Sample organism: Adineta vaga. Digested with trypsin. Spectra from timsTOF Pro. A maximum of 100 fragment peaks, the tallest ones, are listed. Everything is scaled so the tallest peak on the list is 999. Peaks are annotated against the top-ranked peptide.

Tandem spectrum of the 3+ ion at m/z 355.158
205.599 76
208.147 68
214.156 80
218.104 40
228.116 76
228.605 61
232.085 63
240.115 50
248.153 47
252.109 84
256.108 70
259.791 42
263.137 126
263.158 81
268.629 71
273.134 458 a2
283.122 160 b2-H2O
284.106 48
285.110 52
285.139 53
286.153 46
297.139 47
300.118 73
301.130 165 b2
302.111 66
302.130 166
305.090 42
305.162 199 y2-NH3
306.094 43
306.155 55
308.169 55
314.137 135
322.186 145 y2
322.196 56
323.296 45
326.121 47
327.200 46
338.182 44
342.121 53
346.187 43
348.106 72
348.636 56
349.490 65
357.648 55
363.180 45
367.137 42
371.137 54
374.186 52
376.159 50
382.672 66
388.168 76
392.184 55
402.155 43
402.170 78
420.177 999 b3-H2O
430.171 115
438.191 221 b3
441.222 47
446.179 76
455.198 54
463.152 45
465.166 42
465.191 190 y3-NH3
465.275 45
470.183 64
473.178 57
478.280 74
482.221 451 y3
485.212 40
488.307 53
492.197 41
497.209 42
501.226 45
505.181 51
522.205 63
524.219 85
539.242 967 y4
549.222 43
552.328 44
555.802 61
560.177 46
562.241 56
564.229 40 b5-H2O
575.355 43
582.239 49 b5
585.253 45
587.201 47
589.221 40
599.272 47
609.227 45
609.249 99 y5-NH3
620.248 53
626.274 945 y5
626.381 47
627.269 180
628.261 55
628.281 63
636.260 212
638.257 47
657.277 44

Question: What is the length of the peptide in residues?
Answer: 8 residues in total.

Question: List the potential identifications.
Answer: HYHSGC[Carbamidomethyl]FR (near certain)

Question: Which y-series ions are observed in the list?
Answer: y2, y3, y4 and y5.

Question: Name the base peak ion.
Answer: What appears at m/z 420.177 is b3-H2O, namely the first 3 residues (HYH), charge 1+ after loss of water.

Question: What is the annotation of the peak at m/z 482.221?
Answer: m/z 482.221 corresponds to y3, i.e. the last 3 residues (CFR), charge 1+.